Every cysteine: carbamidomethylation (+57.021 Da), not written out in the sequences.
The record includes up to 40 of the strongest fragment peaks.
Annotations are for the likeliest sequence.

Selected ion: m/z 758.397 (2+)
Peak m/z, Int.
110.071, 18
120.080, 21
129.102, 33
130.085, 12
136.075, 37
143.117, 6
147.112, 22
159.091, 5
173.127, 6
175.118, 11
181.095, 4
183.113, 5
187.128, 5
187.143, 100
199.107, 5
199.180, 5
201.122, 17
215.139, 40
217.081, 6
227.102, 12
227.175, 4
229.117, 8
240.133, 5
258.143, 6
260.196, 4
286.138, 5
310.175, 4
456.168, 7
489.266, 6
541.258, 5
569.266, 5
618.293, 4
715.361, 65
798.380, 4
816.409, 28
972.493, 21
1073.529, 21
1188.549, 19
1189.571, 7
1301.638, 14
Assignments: y1 +K (147.112) | y2 +L (260.196) | y4 +DN (489.266) | y6 +PE (715.361) | y7 +T (816.409) | y9 +GV (972.493) | y10 +T (1073.529) | y12 +LD (1301.638) | b2 +TI (215.139) | y1-H2O (129.102) | y1-NH3 (130.085) | a2 (187.143) | internal VT-CO (173.127) | internal TP-H2O (181.095) | internal VT-H2O (183.113) | internal TP (199.107) | internal IL-CO (199.180) | internal VT (201.122) | internal DT (217.081) | internal PE (227.102) | internal IL (227.175) | internal LD (229.117) | internal TGV-H2O (240.133) | internal TGV (258.143) | internal PEDN (456.168)
Likeliest peptide: TILDTGVTPEDNLK
Match confidence: 0.99
Molecular formula: C65H110N16O25; Calculated monoisotopic mass: 1514.7828 Da; Matched intensity: 74%; Bond coverage: 8 of 13; Order not fixed by the main ion series: T1-I2, L3-D4, G6-V7, P9-E10, D11-N12

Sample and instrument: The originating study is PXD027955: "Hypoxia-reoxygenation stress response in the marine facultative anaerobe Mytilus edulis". This sample is of Mytilus edulis origin. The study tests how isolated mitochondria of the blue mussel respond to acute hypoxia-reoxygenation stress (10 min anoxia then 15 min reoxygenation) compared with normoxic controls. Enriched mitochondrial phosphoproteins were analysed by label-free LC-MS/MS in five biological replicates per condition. Proteolysis was carried out with trypsin. The peptides were measured on Q Exactive.